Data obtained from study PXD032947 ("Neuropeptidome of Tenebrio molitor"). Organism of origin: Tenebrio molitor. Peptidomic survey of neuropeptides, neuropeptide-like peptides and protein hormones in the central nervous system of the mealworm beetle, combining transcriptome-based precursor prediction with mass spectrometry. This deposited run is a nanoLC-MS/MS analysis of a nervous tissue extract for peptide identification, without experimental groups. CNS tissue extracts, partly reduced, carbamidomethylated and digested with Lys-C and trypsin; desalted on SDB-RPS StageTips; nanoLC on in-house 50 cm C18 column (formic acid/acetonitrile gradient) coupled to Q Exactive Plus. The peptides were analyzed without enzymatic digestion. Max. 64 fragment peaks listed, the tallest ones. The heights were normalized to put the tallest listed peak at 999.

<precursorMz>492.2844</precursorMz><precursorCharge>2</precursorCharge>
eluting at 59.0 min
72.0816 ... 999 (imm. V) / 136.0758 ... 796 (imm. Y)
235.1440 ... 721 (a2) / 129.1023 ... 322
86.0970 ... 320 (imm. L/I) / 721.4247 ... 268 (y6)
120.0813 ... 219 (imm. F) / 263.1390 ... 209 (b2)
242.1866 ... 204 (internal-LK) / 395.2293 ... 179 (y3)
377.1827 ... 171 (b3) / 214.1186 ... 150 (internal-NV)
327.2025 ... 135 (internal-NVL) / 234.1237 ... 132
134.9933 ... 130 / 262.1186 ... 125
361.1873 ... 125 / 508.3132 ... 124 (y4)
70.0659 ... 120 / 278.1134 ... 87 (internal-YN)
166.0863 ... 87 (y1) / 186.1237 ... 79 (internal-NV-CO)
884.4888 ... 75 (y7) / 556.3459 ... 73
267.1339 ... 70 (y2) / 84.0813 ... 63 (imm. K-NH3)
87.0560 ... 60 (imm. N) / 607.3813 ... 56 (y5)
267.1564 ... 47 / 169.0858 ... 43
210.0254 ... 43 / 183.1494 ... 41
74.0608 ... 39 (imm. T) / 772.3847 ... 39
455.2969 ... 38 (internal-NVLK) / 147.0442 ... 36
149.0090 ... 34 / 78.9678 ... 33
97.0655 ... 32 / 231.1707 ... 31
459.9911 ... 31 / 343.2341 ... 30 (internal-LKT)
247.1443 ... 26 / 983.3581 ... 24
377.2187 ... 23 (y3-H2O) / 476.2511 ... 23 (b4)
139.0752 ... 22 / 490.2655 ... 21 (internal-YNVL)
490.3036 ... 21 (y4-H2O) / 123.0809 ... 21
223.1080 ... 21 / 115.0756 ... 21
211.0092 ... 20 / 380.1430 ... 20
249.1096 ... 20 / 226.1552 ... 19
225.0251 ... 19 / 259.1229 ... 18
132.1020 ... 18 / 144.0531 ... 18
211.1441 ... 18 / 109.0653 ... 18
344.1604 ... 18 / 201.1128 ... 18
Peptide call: VYNVLKTF, probability 99%
Elemental formula: C48H74N10O12; Theoretical neutral mass: 982.5488 Da; Intensity explained: 75%; Backbone bonds with an ion: 7 of 7; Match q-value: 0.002; Source protein: Serine/threonine protein phosphatase 2A regulatory subunit (GEV33_011339, A0A8J6HBI4); Precursor neutral mass: 982.554 Da